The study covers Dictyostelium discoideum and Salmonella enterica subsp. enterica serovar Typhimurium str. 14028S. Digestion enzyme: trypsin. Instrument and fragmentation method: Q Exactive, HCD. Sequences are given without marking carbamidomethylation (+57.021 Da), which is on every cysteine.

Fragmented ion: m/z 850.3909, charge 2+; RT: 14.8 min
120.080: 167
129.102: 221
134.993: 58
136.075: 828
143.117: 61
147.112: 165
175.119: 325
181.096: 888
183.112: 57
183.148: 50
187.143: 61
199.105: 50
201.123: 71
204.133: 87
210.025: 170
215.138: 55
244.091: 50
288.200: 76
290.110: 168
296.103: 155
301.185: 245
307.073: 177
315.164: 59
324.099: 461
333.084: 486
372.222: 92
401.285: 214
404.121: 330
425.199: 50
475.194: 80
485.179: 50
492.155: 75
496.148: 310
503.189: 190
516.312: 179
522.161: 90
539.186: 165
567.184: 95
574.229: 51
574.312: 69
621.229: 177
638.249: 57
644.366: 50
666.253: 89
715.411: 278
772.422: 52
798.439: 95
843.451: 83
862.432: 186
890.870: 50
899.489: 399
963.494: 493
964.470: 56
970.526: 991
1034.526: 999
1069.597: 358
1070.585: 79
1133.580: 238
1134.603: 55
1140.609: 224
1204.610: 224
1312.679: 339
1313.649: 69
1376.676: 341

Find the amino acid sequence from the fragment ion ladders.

With m/z 850.3909 and charge 2+, the precursor has a neutral mass of 1698.767 Da.

Here is the y series, read from the C-terminus and starting from water plus a proton (19.018):
y1 175.119: +156.101 = R
y2 288.200: +113.081 = L/I
y3 401.285: +113.085 = L/I
y4 516.312: +115.027 = D
y5 644.366: +128.054 = Q
y6 715.411: +71.045 = A
y7 862.432: +147.021 = M(+15.99)
y8 963.494: +101.062 = T
y9 1034.526: +71.032 = A
y10 1133.580: +99.054 = V
y? 1376.676: +243.096 = a mass that would fit D + Q, or E + N, or G + W
From the last y ion up to MH+: 323.10 = a mass that would fit C(+57.02) + Y

b ions, from the N-terminus, starting at a proton (1.007):
b2 324.099: +323.092 = a mass that would fit C(+57.02) + Y
b4 496.148: +172.049 = a mass that would fit D + G
b5 567.184: +71.036 = A
b6 666.253: +99.069 = V

Sequence with mass gaps: <323.092><172.049>AVATM(+15.99)AQDLLR. I and L are not distinguished.

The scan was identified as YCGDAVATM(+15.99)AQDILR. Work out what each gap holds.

323.092 = YC(+57.02) (calculated 323.094)
172.049 = GD (calculated 172.048)
Whole peptide: calculated 1698.771 Da, measured 1698.767.

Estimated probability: 0.99
Fragment assignments:
* 136.08 = Imm-Y
* 175.12 = y1
* 244.09 = internal QD
* 288.20 = y2
* 296.10 = a2
* 324.10 = b2
* 333.08 = internal CGD
* 401.29 = y3
* 404.12 = internal CGDA
* 496.15 = b4
* 516.31 = y4
* 539.19 = a5
* 567.18 = b5
* 644.37 = y5
* 666.25 = b6
* 715.41 = y6
* 798.44 = y7-CH4SO
* 862.43 = y7
* 899.49 = y8-CH4SO
* 963.49 = y8
* 970.53 = y9-CH4SO
* 1034.53 = y9
* 1069.60 = y10-CH4SO
* 1133.58 = y10
* 1312.68 = y13-CH4SO
* 1376.68 = y13